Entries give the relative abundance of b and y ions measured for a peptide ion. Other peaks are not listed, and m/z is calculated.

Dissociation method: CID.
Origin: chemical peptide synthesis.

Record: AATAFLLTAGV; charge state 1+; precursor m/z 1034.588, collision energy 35
[573.361,25] = y6
[575.319,100] = b6
[688.403,275] = b7
[789.451,325] = b8
[860.488,1000] = b9
[917.509,675] = b10

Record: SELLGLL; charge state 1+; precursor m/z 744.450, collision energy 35
[330.166,70] = b3
[415.292,70] = y4
[443.250,110] = b4
[500.271,130] = b5
[528.376,80] = y5
[613.356,1000] = b6

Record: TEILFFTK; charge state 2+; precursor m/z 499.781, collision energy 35
[231.098,450] = b2
[248.160,20] = y2
[344.182,170] = b3
[384.736,20] = y6^2
[395.229,70] = y3
[457.266,80] = b4
[542.297,230] = y4
[604.334,30] = b5
[655.381,390] = y5
[751.403,20] = b6
[768.465,1000] = y6
[852.450,20] = b7
[897.508,20] = y7

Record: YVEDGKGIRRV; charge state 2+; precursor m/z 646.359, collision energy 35
[263.139,30] = b2
[274.187,10] = y2
[392.182,30] = b3
[393.259,1000] = y7^2
[450.772,110] = y8^2
[507.209,40] = b4
[509.769,10] = b9^2
[515.294,60] = y9^2
[564.230,40] = b5
[587.820,260] = b10^2
[600.394,30] = y5
[785.510,40] = y7
[1018.532,20] = b9

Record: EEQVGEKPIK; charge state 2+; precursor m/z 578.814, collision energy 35
[357.250,308] = y3
[387.151,154] = b3
[449.771,308] = y8^2
[485.345,385] = y4
[486.219,231] = b4
[505.761,231] = b9^2
[514.293,231] = y9^2
[543.241,231] = b5
[614.387,154] = y5
[671.409,1000] = y6
[672.284,385] = b6
[770.477,461] = y7
[898.536,154] = y8
[1010.515,231] = b9

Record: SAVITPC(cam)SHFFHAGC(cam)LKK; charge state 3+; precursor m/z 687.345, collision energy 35
[258.145,80] = b3
[371.229,30] = b4
[472.277,40] = b5
[605.344,10] = y5
[622.821,20] = y10^2
[666.338,20] = y11^2
[676.381,20] = y6
[746.353,20] = y12^2
[794.879,860] = y13^2
[813.440,20] = y7
[836.872,70] = b15^2
[845.403,1000] = y14^2
[893.414,80] = b16^2
[901.945,910] = y15^2
[951.479,230] = y16^2
[957.461,70] = b17^2
[960.508,10] = y8

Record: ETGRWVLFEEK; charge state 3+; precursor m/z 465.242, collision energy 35
[276.155,100] = y2
[333.179,230] = y5^2
[365.188,20] = b6^2
[382.713,30] = y6^2
[405.198,60] = y3
[421.730,10] = b7^2
[475.753,10] = y7^2
[552.266,520] = y4
[553.803,20] = y8^2
[559.785,20] = b9^2
[582.314,80] = y9^2
[630.299,10] = b5
[665.350,1000] = y5
[764.419,10] = y6

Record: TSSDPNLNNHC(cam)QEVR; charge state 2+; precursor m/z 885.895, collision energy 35
[274.187,30] = y2
[403.230,10] = y3
[531.289,30] = y4
[585.278,50] = y9^2
[602.242,10] = b6
[642.299,10] = y10^2
[691.319,1000] = y5
[715.326,20] = b7
[748.339,40] = y12^2
[791.855,50] = y13^2
[828.378,70] = y6
[829.369,20] = b8
[942.421,60] = y7
[943.412,30] = b9
[1056.464,120] = y8
[1080.470,50] = b10
[1169.548,40] = y9
[1240.501,30] = b11
[1380.644,20] = y11
[1497.602,50] = b13
[1596.671,20] = b14

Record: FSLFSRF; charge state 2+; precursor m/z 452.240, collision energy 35
[166.086,60] = y1
[235.108,470] = b2
[322.187,50] = y2
[335.190,200] = y5^2
[348.192,110] = b3
[369.700,70] = b6^2
[378.706,30] = y6^2
[409.219,440] = y3
[495.260,110] = b4
[556.288,910] = y4
[582.292,20] = b5
[669.372,1000] = y5
[738.393,170] = b6
[756.404,160] = y6

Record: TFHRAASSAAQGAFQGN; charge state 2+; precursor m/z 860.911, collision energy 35
[318.141,66] = y3
[386.182,49] = b3
[465.209,148] = y4
[500.752,16] = b10^2
[536.246,33] = y5
[542.283,131] = b4
[564.781,33] = b11^2
[593.268,279] = y6
[613.320,148] = b5
[628.810,312] = b13^2
[668.324,33] = y14^2
[684.358,377] = b6
[702.344,344] = b14^2
[721.326,180] = y7
[736.853,558] = y15^2
[766.374,1000] = b15^2
[771.390,148] = b7
[792.363,229] = y8
[794.884,754] = b16^2
[810.387,33] = y16^2
[929.459,394] = b9
[950.433,82] = y10
[1000.496,508] = b10
[1037.465,131] = y11
[1108.502,33] = y12
[1128.554,738] = b11
[1179.539,49] = y13
[1185.576,115] = b12
[1256.613,508] = b13
[1335.640,66] = y14
[1403.682,246] = b14

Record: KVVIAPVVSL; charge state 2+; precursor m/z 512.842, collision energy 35
[219.134,460] = y2
[228.171,10] = b2
[318.202,130] = y3
[327.239,70] = b3
[354.244,20] = b7^2
[403.779,140] = b8^2
[417.271,30] = y4
[440.323,560] = b4
[447.295,550] = b9^2
[585.361,430] = y6
[698.445,70] = y7
[707.481,310] = b7
[797.513,20] = y8
[806.550,1000] = b8
[893.582,200] = b9

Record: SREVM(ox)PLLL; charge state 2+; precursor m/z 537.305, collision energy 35
[245.186,130] = y2
[358.270,10] = y3
[415.215,110] = b7^2
[455.323,250] = y4
[471.758,1000] = b8^2
[472.251,350] = b4
[493.789,10] = y8^2
[602.358,20] = y5
[619.287,250] = b5
[829.424,240] = b7
[830.469,90] = y7
[942.508,60] = b8

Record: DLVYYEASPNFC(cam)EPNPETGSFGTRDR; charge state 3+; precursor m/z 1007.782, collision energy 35
[328.187,50] = b3
[446.247,10] = y3
[448.223,20] = y8^2
[491.250,40] = b4
[498.746,20] = y9^2
[604.316,10] = y5
[611.794,60] = y11^2
[654.313,50] = b5
[668.816,10] = y12^2
[717.342,220] = y13^2
[781.863,70] = y14^2
[783.356,70] = b6
[838.417,20] = y7
[854.393,150] = b7
[861.879,40] = y15^2
[895.438,30] = y8
[935.413,40] = y16^2
[941.425,200] = b8
[992.434,30] = y17^2
[996.486,40] = y9
[1038.478,10] = b9
[1040.961,1000] = y18^2
[1084.477,720] = y19^2
[1119.995,350] = y20^2
[1152.521,10] = b10
[1184.517,330] = y21^2
[1266.048,420] = y22^2
[1299.589,20] = b11
[1347.580,430] = y23^2
[1397.114,70] = y24^2
[1459.620,20] = b12
[1588.662,30] = b13
[1799.758,10] = b15

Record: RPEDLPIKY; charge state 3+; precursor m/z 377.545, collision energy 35
[182.081,20] = y1
[249.619,20] = b4^2
[254.161,20] = b2
[260.660,1000] = y4^2
[306.161,440] = b5^2
[310.176,10] = y2
[317.202,20] = y5^2
[354.687,60] = b6^2
[423.260,90] = y3
[475.277,20] = b8^2
[498.231,440] = b4
[520.313,800] = y4
[611.315,350] = b5